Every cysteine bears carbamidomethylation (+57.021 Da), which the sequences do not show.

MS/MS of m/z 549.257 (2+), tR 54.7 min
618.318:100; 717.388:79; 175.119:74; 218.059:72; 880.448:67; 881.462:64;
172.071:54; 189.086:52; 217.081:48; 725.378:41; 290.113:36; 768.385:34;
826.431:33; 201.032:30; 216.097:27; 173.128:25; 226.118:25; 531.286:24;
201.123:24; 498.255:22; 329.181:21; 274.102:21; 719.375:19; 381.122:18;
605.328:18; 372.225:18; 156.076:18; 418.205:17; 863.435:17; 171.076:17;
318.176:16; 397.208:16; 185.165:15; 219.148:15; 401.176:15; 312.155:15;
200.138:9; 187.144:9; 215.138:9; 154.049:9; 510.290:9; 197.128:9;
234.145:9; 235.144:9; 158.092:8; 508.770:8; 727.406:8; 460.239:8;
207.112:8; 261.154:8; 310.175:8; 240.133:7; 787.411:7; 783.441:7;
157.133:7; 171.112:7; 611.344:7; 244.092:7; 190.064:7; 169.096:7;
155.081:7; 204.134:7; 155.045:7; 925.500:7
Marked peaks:
175.119 → y_1 +R
418.205 → y_3 +QD
531.286 → y_4 +I
618.318 → y_5 +S
717.388 → y_6 +V
880.448 → y_7 +Y
218.059 → b_2 +GC
381.122 → b_3 +Y
158.092 → y_1-NH3
401.176 → y_3-NH3
190.064 → a_2
329.181 → int(SIQ)
First choice: GCYVSIQDR, 99%
Modified residues: only the fixed ones | Cleavages seen: 6 of 8 | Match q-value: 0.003 | Precursor neutral mass: 1096.499 Da

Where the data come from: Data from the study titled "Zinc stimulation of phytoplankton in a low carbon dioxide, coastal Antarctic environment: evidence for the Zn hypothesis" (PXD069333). Cleaved with trypsin. The instrument used was Orbitrap Fusion.